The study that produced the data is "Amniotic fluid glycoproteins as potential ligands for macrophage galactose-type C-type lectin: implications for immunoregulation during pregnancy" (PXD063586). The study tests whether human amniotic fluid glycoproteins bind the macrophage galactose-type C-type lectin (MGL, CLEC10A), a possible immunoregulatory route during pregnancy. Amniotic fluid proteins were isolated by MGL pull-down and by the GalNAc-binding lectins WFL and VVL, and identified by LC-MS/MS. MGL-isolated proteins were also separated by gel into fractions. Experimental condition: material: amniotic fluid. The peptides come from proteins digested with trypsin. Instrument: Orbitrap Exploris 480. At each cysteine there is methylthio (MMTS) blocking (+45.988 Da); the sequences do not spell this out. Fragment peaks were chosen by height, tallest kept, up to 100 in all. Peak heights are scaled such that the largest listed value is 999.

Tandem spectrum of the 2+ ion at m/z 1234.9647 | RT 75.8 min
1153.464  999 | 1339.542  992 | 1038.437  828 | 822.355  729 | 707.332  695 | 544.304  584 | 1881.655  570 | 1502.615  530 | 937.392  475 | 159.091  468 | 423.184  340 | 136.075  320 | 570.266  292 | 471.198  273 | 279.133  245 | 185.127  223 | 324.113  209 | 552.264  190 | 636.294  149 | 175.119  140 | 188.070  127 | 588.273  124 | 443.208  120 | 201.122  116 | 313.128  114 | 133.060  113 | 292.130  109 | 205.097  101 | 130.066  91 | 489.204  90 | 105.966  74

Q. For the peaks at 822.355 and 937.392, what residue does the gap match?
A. Delta = 115.037; match: asparagine (N) with deamidation (residue mass 115.027).

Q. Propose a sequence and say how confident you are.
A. GSWGTVCDDYWDTN(+0.98)DANVVCR, 99%

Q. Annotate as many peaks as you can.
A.
Imm-Y	136.075
Imm-W	159.091
y1	175.119
internal TV	201.122
b3-H2O	313.128
y2	324.113
y3	423.184
b5-H2O	471.198
b5	489.204
b6-H2O	570.266
b6	588.273
y5	636.294
y6	707.332
y7	822.355
y8	937.392
y9	1038.437
y10	1153.464
y11	1339.542
y12	1502.615
y15	1881.655

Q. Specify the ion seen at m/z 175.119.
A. At m/z 175.119: y1, corresponding to the last residue (R), charge 1+.

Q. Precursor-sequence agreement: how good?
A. theoretical_mz=1234.9662; error=-1.2 ppm.

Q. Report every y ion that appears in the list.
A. y1, y2, y3, y5, y6, y7, y8, y9, y10, y11, y12 and y15.

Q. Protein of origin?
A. Scavenger receptor cysteine-rich domain-containing protein DMBT1 (DMBT1, Q9UGM3), residues 253 to 273.